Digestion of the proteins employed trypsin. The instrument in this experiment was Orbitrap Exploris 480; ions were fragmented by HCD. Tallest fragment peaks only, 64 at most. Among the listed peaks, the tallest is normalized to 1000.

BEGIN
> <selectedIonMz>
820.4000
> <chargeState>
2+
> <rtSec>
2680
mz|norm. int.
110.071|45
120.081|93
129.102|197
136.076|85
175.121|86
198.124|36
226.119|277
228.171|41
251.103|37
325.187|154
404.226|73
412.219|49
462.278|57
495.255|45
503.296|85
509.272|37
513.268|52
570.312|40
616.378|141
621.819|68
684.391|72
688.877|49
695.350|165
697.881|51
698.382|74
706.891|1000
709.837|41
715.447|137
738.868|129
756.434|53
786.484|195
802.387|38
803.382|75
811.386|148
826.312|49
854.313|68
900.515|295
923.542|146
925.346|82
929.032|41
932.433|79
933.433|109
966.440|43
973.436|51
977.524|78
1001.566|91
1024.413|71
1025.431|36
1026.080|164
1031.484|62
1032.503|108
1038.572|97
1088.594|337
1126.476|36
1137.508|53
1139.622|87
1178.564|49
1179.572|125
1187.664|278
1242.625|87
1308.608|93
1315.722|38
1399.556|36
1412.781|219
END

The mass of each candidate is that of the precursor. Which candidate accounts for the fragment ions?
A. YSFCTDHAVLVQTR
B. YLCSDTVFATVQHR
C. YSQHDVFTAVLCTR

YSFCTDHAVLVQTR, option A.

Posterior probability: 99%
Annotation: 110.07 immonium H; 120.08 immonium F; 136.08 immonium Y; 175.12 y(1); 251.10 b(2); 404.23 y(3); 462.28 y(8)^2+; 503.30 y(4); 570.31 y(10)^2+; 616.38 y(5); 621.82 y(11)^2+; 695.35 y(12)^2+; 715.45 y(6); 738.87 y(13)^2+; 786.48 y(7); 811.39 parent-18^2+; 854.31 b(7); 923.54 y(8); 925.35 b(8); 1024.41 b(9); 1038.57 y(9); 1137.51 b(10); 1139.62 y(10); 1242.63 y(11)